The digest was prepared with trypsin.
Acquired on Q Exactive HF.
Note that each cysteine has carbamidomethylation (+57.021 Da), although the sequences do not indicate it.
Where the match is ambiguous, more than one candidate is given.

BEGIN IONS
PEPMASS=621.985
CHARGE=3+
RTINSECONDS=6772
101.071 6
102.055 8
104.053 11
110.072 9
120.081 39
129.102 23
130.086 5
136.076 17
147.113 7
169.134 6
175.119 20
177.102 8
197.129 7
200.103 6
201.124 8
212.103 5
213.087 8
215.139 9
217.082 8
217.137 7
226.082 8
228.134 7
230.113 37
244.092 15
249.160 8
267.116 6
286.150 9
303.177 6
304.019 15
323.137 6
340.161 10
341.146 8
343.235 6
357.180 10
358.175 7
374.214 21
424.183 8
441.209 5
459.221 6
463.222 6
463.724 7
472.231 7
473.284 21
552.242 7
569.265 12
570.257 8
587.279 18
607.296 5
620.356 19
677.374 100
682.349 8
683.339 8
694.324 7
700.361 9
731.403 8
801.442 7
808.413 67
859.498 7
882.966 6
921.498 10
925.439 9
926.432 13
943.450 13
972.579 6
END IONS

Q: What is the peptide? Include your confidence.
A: QTQTQINELMGFVAQR (0.99)

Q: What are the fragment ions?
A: y6 at 677.374 | y7 at 808.413 | immonium F at 120.081 | b2 at 230.113 | y4 at 473.284 | y3 at 374.214 | y1 at 175.119 | y5 at 620.356 | b5 at 587.279 | internal NE at 244.092 | b8 at 943.450 | b5-18 at 569.265 | immonium M at 104.053 | y8 at 921.498 | internal INE at 357.180 | b3-18 at 340.161 | b6 at 700.361 | y2-17 at 286.150 | b8-18 at 925.439 | b5-17 at 570.257 | b6-18 at 682.349 | b2-17 at 213.087 | immonium E at 102.055 | b3-17 at 341.146 | b6-17 at 683.339 | internal NE-18 at 226.082 | internal IN at 228.134 | b3 at 358.175 | y2 at 303.177 | a1 at 101.071 | internal AQ at 200.103 | b4 at 459.221 | b2-18 at 212.103 | b4-18 at 441.209

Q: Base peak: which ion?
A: m/z: 677.374 | Ion: y6 | Description: the last 6 residues (GFVAQR), charge 1+